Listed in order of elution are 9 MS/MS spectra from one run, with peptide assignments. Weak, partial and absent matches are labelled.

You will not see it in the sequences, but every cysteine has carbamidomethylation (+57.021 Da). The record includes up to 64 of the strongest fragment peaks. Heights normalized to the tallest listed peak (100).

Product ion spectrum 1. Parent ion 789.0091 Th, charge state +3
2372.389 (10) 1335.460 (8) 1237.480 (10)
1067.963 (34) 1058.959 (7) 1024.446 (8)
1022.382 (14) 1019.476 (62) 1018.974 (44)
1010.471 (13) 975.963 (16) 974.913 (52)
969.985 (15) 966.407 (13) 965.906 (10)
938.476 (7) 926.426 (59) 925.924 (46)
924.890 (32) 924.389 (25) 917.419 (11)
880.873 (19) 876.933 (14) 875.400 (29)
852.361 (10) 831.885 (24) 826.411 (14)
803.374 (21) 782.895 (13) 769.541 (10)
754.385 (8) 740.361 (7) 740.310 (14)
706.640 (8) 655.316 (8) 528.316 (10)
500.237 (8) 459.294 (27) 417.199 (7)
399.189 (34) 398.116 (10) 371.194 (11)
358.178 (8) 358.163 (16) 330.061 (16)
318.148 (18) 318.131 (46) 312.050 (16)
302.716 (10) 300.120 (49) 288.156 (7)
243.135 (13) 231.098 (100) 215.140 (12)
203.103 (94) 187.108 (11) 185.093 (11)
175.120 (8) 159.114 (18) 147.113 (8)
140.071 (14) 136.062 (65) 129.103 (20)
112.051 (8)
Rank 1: TESVTSGPMSPEGS[+79.9663]PSKS[+79.9663]PSKK, likely, 75% / TESVTSGPMS[+79.9663]PEGSPSKS[+79.9663]PSKK, long shot, 20%
The fragments leave the site open.
Annotation (best match):
m/z 231.098: b2
m/z 203.103: a2
m/z 1019.476: y20-H3PO4++ isotope
m/z 926.426: y18-H3PO4++ isotope
m/z 974.913: y18++
m/z 300.120: b3-H2O
m/z 925.924: y18-H3PO4++
m/z 318.131: b3
m/z 1018.974: y20-H3PO4++
m/z 399.189: b4-H2O
m/z 1067.963: y20++
m/z 924.890: y17++ isotope
m/z 875.400: y17-H3PO4++
m/z 459.294: y4
m/z 924.389: y17++
m/z 831.885: y16-H3PO4++
m/z 803.374: y15-H3PO4++
m/z 129.103: y1-H2O
m/z 880.873: y16++
m/z 159.114: internal SV-CO
m/z 966.407: y18-NH3++
m/z 187.108: internal SV
m/z 185.093: internal SP
m/z 528.316: y5-H3PO4
m/z 852.361: y15++
m/z 965.906: y18-H2O++
m/z 500.237: b5-H2O
m/z 147.113: y1
m/z 754.385: y6
m/z 1024.446: y19++
m/z 288.156: internal SVT
m/z 938.476: y8
m/z 417.199: b4
m/z 1058.959: y20-H2O++

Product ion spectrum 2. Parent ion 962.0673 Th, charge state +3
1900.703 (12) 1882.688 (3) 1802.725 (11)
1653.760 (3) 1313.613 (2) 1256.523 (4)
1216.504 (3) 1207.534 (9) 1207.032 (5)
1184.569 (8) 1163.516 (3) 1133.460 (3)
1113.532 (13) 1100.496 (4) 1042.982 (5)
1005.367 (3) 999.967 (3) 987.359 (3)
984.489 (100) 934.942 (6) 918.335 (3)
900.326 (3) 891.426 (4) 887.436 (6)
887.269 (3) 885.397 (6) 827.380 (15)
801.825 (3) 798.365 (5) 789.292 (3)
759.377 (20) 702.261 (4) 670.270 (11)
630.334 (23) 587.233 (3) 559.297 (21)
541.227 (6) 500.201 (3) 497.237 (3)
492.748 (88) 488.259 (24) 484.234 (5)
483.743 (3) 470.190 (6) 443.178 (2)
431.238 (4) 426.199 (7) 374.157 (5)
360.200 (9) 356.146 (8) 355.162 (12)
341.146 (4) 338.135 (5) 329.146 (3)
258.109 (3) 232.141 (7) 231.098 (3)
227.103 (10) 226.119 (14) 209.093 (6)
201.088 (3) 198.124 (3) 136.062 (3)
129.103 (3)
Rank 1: [+42.0106]-TTESGS[+79.9663]DSESKPDQEAEPQEAAGAQGR, very likely, 85% / [+42.0106]-TTES[+79.9663]GSDSESKPDQEAEPQEAAGAQGR, long shot, 15%
The fragments leave the site open.
Annotation (best match):
m/z 984.489: y10
m/z 492.748: y10++
m/z 488.259: y5
m/z 630.334: y7
m/z 559.297: y6
m/z 759.377: y8
m/z 827.380: y16++
m/z 226.119: internal PQ
m/z 1113.532: y11
m/z 1900.703: b17
m/z 355.162: internal EPQ
m/z 670.270: internal PDQEAE
m/z 1802.725: b17-H3PO4
m/z 227.103: b2-H2O
m/z 1207.534: y24-H3PO4++ isotope
m/z 360.200: y3
m/z 1184.569: y12
m/z 356.146: b3-H2O
m/z 232.141: y2
m/z 426.199: internal AEPQ
m/z 541.227: internal PDQEA
m/z 470.190: internal PDQE
m/z 887.436: y9
m/z 934.942: y18++
m/z 484.234: y10-NH3++
m/z 374.157: b3
m/z 1207.032: y24-H3PO4++
m/z 1042.982: y20++
m/z 891.426: y17++
m/z 341.146: internal PDQ
m/z 702.261: b7-H3PO4
m/z 431.238: y4
m/z 1100.496: y21++
m/z 918.335: b9-H3PO4
m/z 500.201: b5-H2O
m/z 231.098: internal TE
m/z 801.825: b15-H3PO4++
m/z 201.088: internal EA
m/z 1005.367: b10-H3PO4
m/z 1163.516: y23-H3PO4++
m/z 198.124: internal PQ-CO
m/z 1653.760: y16
m/z 587.233: b6-H3PO4
m/z 789.292: b8-H3PO4
m/z 258.109: internal QE
m/z 497.237: internal PQEAA
m/z 1133.460: b11-H3PO4
m/z 1882.688: b17-H2O
m/z 483.743: y10-H2O++
m/z 887.269: b8
m/z 329.146: internal QEA
m/z 443.178: b4-H2O
m/z 1313.613: y13

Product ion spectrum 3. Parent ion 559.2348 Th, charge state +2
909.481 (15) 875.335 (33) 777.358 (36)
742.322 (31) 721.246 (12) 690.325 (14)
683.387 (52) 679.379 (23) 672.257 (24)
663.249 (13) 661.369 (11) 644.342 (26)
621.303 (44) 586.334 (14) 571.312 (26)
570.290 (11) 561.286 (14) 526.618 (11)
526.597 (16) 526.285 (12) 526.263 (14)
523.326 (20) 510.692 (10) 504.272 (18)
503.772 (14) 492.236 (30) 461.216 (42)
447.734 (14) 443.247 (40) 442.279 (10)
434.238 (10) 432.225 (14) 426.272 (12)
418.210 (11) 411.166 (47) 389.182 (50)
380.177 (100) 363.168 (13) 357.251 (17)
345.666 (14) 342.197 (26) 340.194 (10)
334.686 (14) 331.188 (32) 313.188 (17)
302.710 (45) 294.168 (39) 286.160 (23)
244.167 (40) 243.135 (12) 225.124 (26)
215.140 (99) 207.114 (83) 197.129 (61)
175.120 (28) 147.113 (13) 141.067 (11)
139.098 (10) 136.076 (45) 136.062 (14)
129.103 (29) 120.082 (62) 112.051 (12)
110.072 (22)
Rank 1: ELSS[+79.9663]PIS[+79.9663]PK, near certain, 99%
Annotation:
m/z 215.140: a2
m/z 389.182: y7-H3PO4++
m/z 411.166: y3
m/z 621.303: y5
m/z 244.167: y2
m/z 777.358: y7-H3PO4
m/z 875.335: y7
m/z 129.103: y1-H2O
m/z 225.124: b2-H2O
m/z 523.326: y5-H3PO4
m/z 313.188: y3-H3PO4
m/z 345.666: y6-H3PO4++
m/z 690.325: y6-H3PO4
m/z 147.113: y1
m/z 243.135: b2
m/z 426.272: y4-H3PO4

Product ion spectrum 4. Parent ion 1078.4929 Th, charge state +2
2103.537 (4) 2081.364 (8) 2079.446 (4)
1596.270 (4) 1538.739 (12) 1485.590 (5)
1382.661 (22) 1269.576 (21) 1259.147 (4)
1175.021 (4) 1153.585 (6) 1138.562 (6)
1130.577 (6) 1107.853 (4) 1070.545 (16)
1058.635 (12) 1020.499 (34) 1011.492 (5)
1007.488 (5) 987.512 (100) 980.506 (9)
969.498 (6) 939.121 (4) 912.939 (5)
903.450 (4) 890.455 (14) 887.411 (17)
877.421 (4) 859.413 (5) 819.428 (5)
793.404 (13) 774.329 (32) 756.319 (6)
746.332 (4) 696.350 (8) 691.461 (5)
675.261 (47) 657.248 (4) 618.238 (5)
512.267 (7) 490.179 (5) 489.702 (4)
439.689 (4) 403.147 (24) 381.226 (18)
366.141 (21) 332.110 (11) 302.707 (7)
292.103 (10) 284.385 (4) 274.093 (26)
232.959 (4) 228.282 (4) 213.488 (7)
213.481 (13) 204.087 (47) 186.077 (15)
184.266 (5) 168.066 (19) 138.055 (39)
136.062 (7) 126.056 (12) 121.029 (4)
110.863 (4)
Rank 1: [+42.0106]-SSDASQGVITT[+79.9663]PPPPSMPHK, near certain, 98%
Annotation:
m/z 987.512: y9
m/z 675.261: b7
m/z 774.329: b8
m/z 403.147: b4
m/z 1382.661: y12
m/z 1269.576: y11
m/z 381.226: y3
m/z 887.411: b9
m/z 1070.545: y10-H3PO4
m/z 890.455: y8
m/z 793.404: y7
m/z 1538.739: y14
m/z 332.110: b3
m/z 696.350: y6
m/z 512.267: y4
m/z 969.498: y9-H2O
m/z 756.319: b8-H2O
m/z 859.413: a9
m/z 912.939: y17++
m/z 618.238: b6
m/z 490.179: b5
m/z 746.332: a8
m/z 657.248: b7-H2O
m/z 877.421: y16++

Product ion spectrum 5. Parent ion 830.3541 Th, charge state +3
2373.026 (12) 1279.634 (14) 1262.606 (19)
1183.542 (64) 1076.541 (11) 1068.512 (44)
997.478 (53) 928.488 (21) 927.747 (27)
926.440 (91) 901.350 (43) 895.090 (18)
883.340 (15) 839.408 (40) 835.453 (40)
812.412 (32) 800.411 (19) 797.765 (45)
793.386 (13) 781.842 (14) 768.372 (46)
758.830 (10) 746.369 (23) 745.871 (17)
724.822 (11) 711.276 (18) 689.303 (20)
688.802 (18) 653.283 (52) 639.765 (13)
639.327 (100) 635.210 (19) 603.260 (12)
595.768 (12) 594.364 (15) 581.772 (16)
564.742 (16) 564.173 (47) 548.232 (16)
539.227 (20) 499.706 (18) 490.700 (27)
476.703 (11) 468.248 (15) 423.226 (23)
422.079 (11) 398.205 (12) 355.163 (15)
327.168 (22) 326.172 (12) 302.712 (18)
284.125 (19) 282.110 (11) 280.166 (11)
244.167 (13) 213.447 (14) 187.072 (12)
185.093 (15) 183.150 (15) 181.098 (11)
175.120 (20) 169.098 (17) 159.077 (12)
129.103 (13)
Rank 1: TATCHSSSS[+79.9663]PPIDAASAEPYGFR, long shot, 35% / T[+79.9663]ATCHSSSSPPIDAASAEPYGFR, long shot, 15% / TATCHS[+79.9663]SSSPPIDAASAEPYGFR, long shot, 15% / TATCHSSS[+79.9663]SPPIDAASAEPYGFR, long shot, 10%
The fragments leave the site open.
Annotation (best match):
m/z 639.327: y5
m/z 926.440: y8
m/z 1183.542: y11
m/z 997.478: y9
m/z 768.372: y6
m/z 1068.512: y10
m/z 901.350: b9-H3PO4
m/z 839.408: y7
m/z 423.226: internal PPID
m/z 746.369: y14++ isotope
m/z 175.120: y1
m/z 711.276: b13++
m/z 499.706: b10-H3PO4++
m/z 745.871: y14++
m/z 548.232: b11-H3PO4++
m/z 468.248: internal PIDAA
m/z 326.172: internal PID

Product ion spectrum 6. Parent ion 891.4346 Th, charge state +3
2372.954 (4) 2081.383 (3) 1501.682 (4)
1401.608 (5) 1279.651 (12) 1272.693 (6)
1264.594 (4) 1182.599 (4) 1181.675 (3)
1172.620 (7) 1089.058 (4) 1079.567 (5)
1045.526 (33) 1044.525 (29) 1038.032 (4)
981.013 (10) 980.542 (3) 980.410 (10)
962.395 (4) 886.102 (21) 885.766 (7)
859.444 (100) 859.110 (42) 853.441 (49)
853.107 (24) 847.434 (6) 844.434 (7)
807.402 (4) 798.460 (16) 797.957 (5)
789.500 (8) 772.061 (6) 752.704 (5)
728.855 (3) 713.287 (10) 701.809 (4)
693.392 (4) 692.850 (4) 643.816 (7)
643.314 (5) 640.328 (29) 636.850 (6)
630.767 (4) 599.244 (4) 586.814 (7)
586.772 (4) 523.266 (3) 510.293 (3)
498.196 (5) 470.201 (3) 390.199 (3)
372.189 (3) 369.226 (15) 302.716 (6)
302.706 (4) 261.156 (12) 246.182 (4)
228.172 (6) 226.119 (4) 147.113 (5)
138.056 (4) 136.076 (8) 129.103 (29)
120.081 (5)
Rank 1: TGSDHTNPTS[+79.9663]PLLVKPSDLLEENK, likely, 80% / TGSDHTNPT[+79.9663]SPLLVKPSDLLEENK, long shot, 10%
The fragments leave the site open.
Annotation (best match):
m/z 1045.526: y9 isotope
m/z 1044.525: y9
m/z 129.103: y1-H2O
m/z 886.102: p-NH3+++ isotope
m/z 261.156: y2
m/z 980.410: b10-H3PO4
m/z 713.287: b7
m/z 586.814: y10++
m/z 885.766: p-NH3+++
m/z 1172.620: y10
m/z 147.113: y1
m/z 797.957: y14++
m/z 1401.608: b13
m/z 498.196: b5
m/z 599.244: b6
m/z 470.201: a5
m/z 390.199: y3
m/z 372.189: y3-H2O

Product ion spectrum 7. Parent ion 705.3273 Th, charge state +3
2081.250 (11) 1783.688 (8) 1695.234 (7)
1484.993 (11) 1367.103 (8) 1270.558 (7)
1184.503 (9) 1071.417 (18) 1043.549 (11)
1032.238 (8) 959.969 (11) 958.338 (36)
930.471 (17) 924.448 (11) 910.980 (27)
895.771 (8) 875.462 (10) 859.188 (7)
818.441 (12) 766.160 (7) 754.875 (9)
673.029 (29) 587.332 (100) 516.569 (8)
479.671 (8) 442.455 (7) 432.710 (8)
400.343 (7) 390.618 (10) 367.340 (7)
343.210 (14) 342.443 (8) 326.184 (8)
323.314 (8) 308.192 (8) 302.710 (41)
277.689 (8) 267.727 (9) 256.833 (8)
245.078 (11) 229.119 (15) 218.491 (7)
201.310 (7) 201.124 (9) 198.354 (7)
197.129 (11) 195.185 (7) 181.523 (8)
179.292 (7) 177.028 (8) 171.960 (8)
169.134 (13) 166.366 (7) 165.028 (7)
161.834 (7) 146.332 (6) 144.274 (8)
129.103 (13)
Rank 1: KGSMS[+79.9663]DSANILDEVPFPAR, long shot, 30% / KGSMSDS[+79.9663]ANILDEVPFPAR, long shot, 30% / KGS[+79.9663]MSDSANILDEVPFPAR, long shot, 25%
The fragments leave the site open.
Annotation (best match):
m/z 587.332: y5
m/z 958.338: b9
m/z 1071.417: b10
m/z 930.471: y8
m/z 343.210: y3
m/z 1043.549: y9
m/z 1184.503: b11
m/z 479.671: b9++
m/z 326.184: y3-NH3

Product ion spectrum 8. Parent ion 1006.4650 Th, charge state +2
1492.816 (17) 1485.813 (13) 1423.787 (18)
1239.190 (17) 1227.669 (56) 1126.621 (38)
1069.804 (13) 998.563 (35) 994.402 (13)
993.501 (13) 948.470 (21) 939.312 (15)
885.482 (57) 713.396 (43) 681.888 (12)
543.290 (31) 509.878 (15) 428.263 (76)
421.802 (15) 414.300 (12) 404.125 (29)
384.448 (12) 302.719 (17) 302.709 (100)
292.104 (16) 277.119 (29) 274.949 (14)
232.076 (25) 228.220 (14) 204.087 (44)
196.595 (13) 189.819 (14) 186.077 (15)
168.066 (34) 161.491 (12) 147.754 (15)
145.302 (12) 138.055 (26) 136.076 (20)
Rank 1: ACGDST[+79.9663]LTQITAGLDPVGR, likely, 65% / ACGDS[+79.9663]TLTQITAGLDPVGR, long shot, 35%
The fragments leave the site open.
Annotation (best match):
m/z 428.263: y4
m/z 885.482: y9
m/z 1227.669: y12
m/z 713.396: y7
m/z 1126.621: y11
m/z 998.563: y10
m/z 543.290: y5
m/z 404.125: b4
m/z 232.076: b2
m/z 1423.787: y14-H3PO4

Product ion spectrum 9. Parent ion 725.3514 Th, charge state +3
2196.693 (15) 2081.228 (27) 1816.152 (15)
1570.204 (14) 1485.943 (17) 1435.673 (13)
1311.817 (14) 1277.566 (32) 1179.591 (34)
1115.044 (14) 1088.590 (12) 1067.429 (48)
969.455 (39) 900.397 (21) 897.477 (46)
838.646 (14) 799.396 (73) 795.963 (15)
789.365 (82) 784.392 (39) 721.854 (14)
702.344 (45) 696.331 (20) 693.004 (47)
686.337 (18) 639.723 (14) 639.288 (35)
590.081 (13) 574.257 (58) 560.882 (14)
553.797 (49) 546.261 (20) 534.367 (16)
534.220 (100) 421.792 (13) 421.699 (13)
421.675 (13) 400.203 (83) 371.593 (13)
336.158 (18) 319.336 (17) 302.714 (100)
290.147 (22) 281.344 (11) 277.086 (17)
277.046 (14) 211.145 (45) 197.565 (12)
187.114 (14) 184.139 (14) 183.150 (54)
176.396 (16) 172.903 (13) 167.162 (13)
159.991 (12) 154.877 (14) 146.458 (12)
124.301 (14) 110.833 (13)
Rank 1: M[+15.9949]ESPIPILPLPT[+79.9663]PDAETEK, very likely, 85%
Annotation:
m/z 534.220: y9++
m/z 789.365: y7
m/z 574.257: b5
m/z 1067.429: y9
m/z 897.477: b8
m/z 969.455: y9-H3PO4
m/z 784.392: b7
m/z 639.288: y11++
m/z 1179.591: y11-H3PO4
m/z 1277.566: y11
m/z 546.261: a5
m/z 277.086: b2
m/z 534.367: internal PIPIL

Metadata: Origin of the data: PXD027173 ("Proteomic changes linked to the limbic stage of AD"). The sample was sourced from Homo sapiens. The peptides result from digestion with trypsin. MS instrument: Q Exactive HF | fragmentation: HCD.